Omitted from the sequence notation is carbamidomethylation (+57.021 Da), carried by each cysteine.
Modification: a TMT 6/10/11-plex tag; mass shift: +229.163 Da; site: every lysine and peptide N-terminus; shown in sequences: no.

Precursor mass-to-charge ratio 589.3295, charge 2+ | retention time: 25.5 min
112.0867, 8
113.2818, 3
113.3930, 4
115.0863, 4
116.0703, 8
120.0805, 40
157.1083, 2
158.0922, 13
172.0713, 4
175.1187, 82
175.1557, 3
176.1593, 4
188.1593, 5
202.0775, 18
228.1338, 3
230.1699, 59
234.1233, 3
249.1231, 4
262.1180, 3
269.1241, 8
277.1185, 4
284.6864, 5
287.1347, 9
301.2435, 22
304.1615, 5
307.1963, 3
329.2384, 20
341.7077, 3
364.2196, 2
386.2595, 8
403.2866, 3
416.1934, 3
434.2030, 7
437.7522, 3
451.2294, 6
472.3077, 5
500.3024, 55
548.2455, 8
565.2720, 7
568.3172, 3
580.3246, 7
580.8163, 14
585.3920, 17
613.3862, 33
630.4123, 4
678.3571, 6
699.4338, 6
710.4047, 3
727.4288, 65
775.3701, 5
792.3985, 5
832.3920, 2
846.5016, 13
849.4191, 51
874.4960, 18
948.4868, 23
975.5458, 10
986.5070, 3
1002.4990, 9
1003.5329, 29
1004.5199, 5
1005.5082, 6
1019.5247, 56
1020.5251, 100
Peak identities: y1 at 175.1187, y2 at 304.1615, y3 at 451.2294, y4 at 565.2720, y5 at 678.3571, y6 at 792.3985, y7 at 849.4191, b1 at 329.2384, b2 at 386.2595, b3 at 500.3024, b4 at 613.3862, b5 at 727.4288, b6 at 874.4960, b7 at 1003.5329, y1-H2O at 157.1083, y1-NH3 at 158.0922, y2-NH3 at 287.1347, y3-NH3 at 434.2030, y4-NH3 at 548.2455, y6-NH3 at 775.3701, y7-NH3 at 832.3920, b5-NH3 at 710.4047, b7-NH3 at 986.5070, a1 at 301.2435, a3 at 472.3077, a4 at 585.3920, a5 at 699.4338, a6 at 846.5016, a7 at 975.5458, parent-H2O++ at 580.3246, parent-NH3++ at 580.8163, GN internal at 172.0713, NI internal at 228.1338, NF-CO internal at 234.1233, FE-CO internal at 249.1231, NF internal at 262.1180, FE internal at 277.1185, R-NH3 immonium at 112.0867, F immonium at 120.0805, tag ion at 230.1699
What it could be:
  VGNINFER	0.99
Precursor error: -0.8 ppm; Cleavages seen: 7 of 7; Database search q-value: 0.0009; Cleavage: one end was not made by the enzyme

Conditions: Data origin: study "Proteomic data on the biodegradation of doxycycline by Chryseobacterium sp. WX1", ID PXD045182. The sample comes from Chryseobacterium sp. P567. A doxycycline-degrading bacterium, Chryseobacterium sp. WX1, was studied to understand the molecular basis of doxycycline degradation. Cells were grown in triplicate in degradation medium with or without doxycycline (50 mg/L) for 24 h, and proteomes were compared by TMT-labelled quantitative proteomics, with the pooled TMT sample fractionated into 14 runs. Sample conditions: strain: WX1; material: cells; time: 24 h; medium: doxycycline degradation medium. The peptides result from digestion with trypsin. Mass spectrometer: Orbitrap Exploris 480. Fragmentation method: HCD.